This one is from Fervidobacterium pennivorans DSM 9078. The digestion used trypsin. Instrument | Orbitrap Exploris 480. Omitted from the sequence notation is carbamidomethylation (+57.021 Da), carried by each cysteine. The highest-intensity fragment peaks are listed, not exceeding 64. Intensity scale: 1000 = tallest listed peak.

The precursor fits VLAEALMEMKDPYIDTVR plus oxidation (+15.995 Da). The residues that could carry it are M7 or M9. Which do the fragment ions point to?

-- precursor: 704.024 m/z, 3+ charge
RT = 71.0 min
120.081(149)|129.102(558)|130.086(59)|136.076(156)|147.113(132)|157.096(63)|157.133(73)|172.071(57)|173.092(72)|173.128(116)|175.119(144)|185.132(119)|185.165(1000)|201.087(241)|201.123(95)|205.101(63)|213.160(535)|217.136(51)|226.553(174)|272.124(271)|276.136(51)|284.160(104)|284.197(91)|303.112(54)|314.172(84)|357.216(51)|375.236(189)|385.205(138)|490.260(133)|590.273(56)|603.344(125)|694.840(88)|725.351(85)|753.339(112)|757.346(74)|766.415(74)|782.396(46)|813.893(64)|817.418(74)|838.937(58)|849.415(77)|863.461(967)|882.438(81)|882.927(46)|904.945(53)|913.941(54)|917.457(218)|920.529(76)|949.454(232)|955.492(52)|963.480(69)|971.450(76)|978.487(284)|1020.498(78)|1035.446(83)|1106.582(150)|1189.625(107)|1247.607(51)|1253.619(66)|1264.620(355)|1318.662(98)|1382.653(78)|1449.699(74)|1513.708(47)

The assignment to M9 agrees with y10 at 1253.619 and y11 at 1382.653, while the assignment to M7 does not. The modification sits at M9, so the peptide is VLAEALMEM[Oxidation]KDPYIDTVR.

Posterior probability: 95%
Peak labels:
- Imm-Y, 136.076
- int(AE-CO), 173.092
- int(TV-CO), 173.128
- y1, 175.119
- a2, 185.165
- int(AE), 201.087
- int(TV), 201.123
- b2, 213.160
- int(AEA), 272.124
- int(M[Oxidation]K), 276.136
- b3, 284.197
- int(LAE), 314.172
- y3, 375.236
- int(LAEA), 385.205
- y4, 490.260
- y5, 603.344
- y12-CH4SO²⁺, 725.351
- y12²⁺, 757.346
- y6, 766.415
- y13²⁺, 813.893
- y14-CH4SO²⁺, 817.418
- y14²⁺, 849.415
- y7, 863.461
- y15²⁺, 913.941
- y16-CH4SO²⁺, 917.457
- y16²⁺, 949.454
- y8, 978.487
- y9, 1106.582
- y10-CH4SO, 1189.625
- b11, 1247.607
- y10, 1253.619
- y11-CH4SO, 1318.662
- y11, 1382.653
- y12-CH4SO, 1449.699
- y12, 1513.708